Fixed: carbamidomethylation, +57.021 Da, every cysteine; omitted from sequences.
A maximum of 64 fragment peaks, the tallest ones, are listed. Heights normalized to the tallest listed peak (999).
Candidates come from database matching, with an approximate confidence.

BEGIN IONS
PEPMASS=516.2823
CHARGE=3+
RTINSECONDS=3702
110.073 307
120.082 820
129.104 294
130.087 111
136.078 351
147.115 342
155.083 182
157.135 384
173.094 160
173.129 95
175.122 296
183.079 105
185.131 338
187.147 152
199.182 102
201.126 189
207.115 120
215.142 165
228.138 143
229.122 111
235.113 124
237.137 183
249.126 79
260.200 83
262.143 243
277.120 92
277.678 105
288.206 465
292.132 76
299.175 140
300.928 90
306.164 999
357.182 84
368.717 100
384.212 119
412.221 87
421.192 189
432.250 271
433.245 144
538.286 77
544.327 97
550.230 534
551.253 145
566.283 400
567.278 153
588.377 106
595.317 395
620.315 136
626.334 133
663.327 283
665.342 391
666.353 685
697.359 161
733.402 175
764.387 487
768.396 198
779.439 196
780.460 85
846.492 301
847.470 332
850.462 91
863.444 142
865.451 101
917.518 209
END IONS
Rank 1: INEPTAAALAYGLDK (0.50); else INEPTAAAIAYGLDK (0.50)
Mass alone cannot separate the I and L versions.
Measured neutral mass: 1545.825 Da
Peaks accounted for (best match): 129.104 y1-H2O; 130.087 y1-NH3; 136.078 immonium Y; 147.115 y1; 228.138 b2; 262.143 y2; 292.132 int(AYG); 357.182 b3; 412.221 int(PTAAA); 432.250 y4; 595.317 y5; 666.353 y6; 697.359 b7; 768.396 b8; 779.439 y7

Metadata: Species of origin: Homo sapiens. Protein cleavage by trypsin. Instrument: Q Exactive (fragmentation by HCD).